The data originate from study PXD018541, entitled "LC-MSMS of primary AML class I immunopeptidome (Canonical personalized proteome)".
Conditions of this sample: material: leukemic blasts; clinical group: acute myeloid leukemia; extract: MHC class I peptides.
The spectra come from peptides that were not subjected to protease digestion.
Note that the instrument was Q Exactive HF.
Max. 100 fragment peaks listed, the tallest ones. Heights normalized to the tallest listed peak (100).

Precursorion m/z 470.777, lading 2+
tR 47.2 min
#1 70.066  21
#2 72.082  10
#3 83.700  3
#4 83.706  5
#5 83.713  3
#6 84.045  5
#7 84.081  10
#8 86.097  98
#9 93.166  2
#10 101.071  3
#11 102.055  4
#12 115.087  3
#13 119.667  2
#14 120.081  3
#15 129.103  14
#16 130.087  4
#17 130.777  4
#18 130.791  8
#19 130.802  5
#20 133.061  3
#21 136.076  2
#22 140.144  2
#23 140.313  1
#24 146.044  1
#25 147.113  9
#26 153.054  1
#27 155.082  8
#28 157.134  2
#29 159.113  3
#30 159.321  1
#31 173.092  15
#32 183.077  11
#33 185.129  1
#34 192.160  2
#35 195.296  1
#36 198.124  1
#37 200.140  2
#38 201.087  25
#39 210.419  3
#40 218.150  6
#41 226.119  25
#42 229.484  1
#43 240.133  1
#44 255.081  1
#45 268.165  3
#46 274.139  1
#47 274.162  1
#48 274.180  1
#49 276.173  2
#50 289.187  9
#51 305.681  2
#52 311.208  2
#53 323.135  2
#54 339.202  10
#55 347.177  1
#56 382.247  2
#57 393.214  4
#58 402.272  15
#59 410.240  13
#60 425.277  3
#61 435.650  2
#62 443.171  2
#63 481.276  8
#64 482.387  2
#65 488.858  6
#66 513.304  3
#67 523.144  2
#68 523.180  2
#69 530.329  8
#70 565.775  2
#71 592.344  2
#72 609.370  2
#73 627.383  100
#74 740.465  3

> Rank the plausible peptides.
EALPQIAAK
Assignment confidence: very strong

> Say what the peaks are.
70.066 (immonium P), 84.045 (immonium E-H2O), 84.081 (immonium K-NH3), 86.097 (immonium L/I), 101.071 (immonium Q), 102.055 (a1), 129.103 (y1-H2O), 130.087 (y1-NH3), 147.113 (y1), 157.134 (int(AL-CO)), 173.092 (a2), 183.077 (b2-H2O), 185.129 (int(AL)), 198.124 (int(PQ-CO)), 200.140 (y2-H2O), 201.087 (b2), 218.150 (y2), 226.119 (int(PQ)), 289.187 (y3), 305.681 (y6-NH3^2), 339.202 (int(LPQ)), 393.214 (b4-H2O), 402.272 (y4), 410.240 (int(ALPQ)), 481.276 (int(PQIAA)), 513.304 (y5-NH3), 530.329 (y5), 627.383 (y6), 740.465 (y7)

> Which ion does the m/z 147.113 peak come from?
Identity of m/z 147.113: y1 - the last residue (K), charge 1+.